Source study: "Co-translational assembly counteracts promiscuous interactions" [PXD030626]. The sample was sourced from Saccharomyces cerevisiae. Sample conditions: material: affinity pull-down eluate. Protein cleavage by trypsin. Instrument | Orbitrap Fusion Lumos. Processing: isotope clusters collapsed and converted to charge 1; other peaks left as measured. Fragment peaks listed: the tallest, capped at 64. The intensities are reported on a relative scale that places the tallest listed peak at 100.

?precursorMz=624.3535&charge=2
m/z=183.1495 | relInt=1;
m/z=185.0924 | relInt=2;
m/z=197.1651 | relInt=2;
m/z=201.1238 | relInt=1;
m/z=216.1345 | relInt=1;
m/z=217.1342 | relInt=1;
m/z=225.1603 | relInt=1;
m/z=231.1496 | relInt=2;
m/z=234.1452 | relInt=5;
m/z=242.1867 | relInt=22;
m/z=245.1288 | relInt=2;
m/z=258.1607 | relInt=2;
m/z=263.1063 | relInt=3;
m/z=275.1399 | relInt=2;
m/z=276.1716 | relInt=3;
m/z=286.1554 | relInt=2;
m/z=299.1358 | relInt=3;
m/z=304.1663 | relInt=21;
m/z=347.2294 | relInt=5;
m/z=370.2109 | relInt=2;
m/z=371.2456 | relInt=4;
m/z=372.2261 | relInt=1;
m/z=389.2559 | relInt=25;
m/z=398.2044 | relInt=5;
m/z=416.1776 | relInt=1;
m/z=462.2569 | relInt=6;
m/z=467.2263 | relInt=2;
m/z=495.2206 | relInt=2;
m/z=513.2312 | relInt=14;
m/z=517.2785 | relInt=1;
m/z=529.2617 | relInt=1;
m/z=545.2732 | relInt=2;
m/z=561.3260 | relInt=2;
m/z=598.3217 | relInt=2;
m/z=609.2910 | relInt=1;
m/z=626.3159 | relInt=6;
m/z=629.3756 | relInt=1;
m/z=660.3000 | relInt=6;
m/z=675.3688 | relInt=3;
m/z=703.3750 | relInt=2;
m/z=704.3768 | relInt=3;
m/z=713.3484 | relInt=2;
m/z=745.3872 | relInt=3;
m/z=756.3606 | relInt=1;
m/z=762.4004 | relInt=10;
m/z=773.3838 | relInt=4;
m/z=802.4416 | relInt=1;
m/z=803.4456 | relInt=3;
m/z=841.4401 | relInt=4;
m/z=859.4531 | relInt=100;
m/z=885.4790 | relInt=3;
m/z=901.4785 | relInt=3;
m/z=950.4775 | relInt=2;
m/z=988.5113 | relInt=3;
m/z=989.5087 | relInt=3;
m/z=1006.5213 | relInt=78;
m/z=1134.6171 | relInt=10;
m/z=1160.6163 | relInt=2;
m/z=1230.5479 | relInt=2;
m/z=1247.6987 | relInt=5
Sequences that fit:
#1 IKFPSNVDISK [99%]
Modifications: none
Elemental formula: C57H94N14O17
Monoisotopic mass: 1246.6921 Da
Intensity explained: 80%
Backbone bonds with an ion: 9 of 10
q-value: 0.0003
Protein match: DNA-directed RNA polymerase I subunit RPA34 (RPA34, P47006)
Location: 56-66
Cleavage: one end was not made by the enzyme
Residues the ladder does not order: S10-K11
Fragment ions:
y8 859.4531
y9 1006.5213
b3 389.2559
b2 242.1867
internal PSNVD 513.2312
y10 1134.6171
y7 762.4004
internal PSNVDI 626.3159
y4 462.2569
y2 234.1452
p 1247.6987
y3 347.2294
internal PSNV 398.2044
y8-18 841.4401
b3-18 371.2456
y6 675.3688
y9-18 M+1 989.5087
y9-18 988.5113
internal PSN 299.1358
b8 901.4785
internal KF 276.1716
y5 561.3260
internal PS 185.0924
internal FP 245.1288
b2-17 225.1603
internal SNVD 416.1776
internal FP-28 217.1342
b3-17 372.2261
y2-18 216.1345
internal IS 201.1238